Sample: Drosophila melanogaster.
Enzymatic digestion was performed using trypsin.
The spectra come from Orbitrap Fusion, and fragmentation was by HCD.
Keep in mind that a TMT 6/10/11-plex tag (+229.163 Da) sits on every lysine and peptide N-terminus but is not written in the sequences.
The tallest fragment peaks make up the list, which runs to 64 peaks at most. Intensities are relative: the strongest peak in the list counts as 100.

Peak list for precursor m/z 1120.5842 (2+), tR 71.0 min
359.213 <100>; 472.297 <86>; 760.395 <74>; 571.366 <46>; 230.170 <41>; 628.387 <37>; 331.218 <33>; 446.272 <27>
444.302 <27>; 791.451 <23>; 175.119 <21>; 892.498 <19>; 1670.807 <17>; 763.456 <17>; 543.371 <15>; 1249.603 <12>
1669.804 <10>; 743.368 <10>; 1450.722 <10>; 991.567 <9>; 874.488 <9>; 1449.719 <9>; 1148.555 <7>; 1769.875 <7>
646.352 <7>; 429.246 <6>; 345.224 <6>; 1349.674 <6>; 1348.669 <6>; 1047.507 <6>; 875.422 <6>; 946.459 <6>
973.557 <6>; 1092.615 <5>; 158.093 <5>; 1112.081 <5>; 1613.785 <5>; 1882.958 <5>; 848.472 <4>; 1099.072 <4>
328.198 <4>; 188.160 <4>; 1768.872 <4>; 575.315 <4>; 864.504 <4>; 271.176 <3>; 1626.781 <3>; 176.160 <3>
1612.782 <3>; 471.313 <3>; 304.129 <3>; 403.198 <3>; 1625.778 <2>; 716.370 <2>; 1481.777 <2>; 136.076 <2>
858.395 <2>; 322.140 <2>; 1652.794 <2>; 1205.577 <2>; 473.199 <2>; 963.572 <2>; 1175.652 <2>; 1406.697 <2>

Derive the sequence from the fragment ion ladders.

The precursor appears at m/z 1120.5842 with charge 2+; its neutral mass is 2239.154 Da.

Series: y; read from: C-terminus; start: water plus a proton (19.018):
y1 175.119: +156.101 = R
y3 345.224: +170.105 = a gap that fits A + V, or G + L/I (order open)
y4 446.272: +101.048 = T
y5 575.315: +129.043 = E
y6 646.352: +71.037 = A
y7 760.395: +114.043 = N
y8 875.422: +115.027 = D
y9 946.459: +71.037 = A
y10 1047.507: +101.048 = T
y11 1148.555: +101.048 = T
y12 1249.603: +101.048 = T
y13 1348.669: +99.066 = V
y14 1449.719: +101.050 = T
y15 1612.782: +163.063 = Y
y16 1669.804: +57.022 = G
y17 1768.872: +99.068 = V
The gap from the last y ion to the whole peptide (MH+) is 471.29, which corresponds to a gap that fits E + L/I, after taking off the terminal +229.16 (order open)

Beginning at a proton (1.007), read the b ions from the N-terminus:
b1 359.213: +358.206 = E with the terminal +229.16
b2 472.297: +113.084 = L/I
b3 571.366: +99.069 = V
b4 628.387: +57.021 = G
b5 791.451: +163.064 = Y
b6 892.498: +101.047 = T
b7 991.567: +99.069 = V
b8 1092.615: +101.048 = T

Combined: ELVGYTVTTTADNAET<170.105>R. These steps give only the mass of each gap. Read L as L or I.

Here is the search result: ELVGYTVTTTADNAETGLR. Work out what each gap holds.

170.105 = GL (calculated 170.106)
The peptide's calculated mass is 2239.153 Da.

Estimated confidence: 0.99
Fragment ions: 136.076: immonium Y; 158.093: y1-NH3; 175.119: y1; 230.170: tag ion; 271.176: y2-NH3; 304.129: int(GYT-H2O); 322.140: int(GYT); 328.198: y3-NH3; 331.218: a1; 345.224: y3; 359.213: b1; 429.246: y4-NH3; 444.302: a2; 446.272: y4; 472.297: b2; 543.371: a3; 571.366: b3; 575.315: y5; 628.387: b4; 646.352: y6; 743.368: y7-NH3; 760.395: y7; 763.456: a5; 791.451: b5; 858.395: y8-NH3; 864.504: a6; 874.488: b6-H2O; 875.422: y8; 892.498: b6; 946.459: y9; 963.572: a7; 973.557: b7-H2O; 991.567: b7; 1047.507: y10; 1092.615: b8; 1112.081: p-NH3^2; 1148.555: y11; 1175.652: b9-H2O; 1249.603: y12; 1348.669: y13; 1349.674: y13 M+1; 1449.719: y14; 1450.722: y14 M+1; 1612.782: y15; 1613.785: y15 M+1; 1669.804: y16; 1670.807: y16 M+1; 1768.872: y17; 1769.875: y17 M+1